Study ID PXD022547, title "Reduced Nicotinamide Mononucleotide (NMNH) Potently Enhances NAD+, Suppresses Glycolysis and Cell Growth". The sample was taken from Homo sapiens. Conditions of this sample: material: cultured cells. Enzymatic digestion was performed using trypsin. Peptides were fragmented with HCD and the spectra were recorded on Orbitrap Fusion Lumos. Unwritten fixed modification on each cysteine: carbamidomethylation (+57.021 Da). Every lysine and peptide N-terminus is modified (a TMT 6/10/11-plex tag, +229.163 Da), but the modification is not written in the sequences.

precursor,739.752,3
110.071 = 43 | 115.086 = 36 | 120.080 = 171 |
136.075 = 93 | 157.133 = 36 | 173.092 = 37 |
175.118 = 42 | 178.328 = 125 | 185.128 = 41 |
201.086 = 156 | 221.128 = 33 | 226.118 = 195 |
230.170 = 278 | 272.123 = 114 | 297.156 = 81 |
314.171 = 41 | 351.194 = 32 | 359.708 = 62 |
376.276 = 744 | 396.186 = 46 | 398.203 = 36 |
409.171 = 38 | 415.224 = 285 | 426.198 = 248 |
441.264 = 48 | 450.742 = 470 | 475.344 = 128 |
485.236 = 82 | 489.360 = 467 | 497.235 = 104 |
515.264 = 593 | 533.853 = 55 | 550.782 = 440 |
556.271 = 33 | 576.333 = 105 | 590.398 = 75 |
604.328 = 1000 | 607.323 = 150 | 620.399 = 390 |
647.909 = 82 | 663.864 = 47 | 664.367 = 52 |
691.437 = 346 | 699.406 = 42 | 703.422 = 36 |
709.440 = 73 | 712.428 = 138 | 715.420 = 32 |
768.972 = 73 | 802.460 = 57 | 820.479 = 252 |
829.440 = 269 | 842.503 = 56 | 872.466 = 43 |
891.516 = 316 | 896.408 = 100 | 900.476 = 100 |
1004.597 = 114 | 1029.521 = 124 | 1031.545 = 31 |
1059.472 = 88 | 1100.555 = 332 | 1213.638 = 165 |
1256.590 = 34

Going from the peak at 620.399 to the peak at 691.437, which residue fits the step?
Gap: 71.038 | Match: alanine (A) | Residue mass: 71.037

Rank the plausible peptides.
GPGYPQAEALLAEAMLK
Confidence in the match: 0.99

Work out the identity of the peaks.
136.075	imm Y
157.133	int(AL-CO)
173.092	int(AE-CO)
185.128	int(AL)
201.086	int(AE)
226.118	int(PQ)
230.170	whole tag
272.123	int(AEA)
297.156	int(PQA)
314.171	int(EAL)
376.276	y1
426.198	int(PQAE)
441.264	b3
489.360	y2
497.235	int(PQAEA)
576.333	a4
604.328	b4
620.399	y3
691.437	y4
820.479	y5
829.440	b6
891.516	y6
900.476	b7
1004.597	y7
1029.521	b8
1100.555	b9
1213.638	b10

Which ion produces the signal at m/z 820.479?
At m/z 820.479: y5, corresponding to the last 5 residues (EAMLK), charge 1+.

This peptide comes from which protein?
Endophilin-A1 (SH3GL2, Q99962), residues 83 to 99.

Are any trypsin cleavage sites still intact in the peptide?
Missed cleavages: none.

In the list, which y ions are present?
y1, y2, y3, y4, y5, y6 and y7.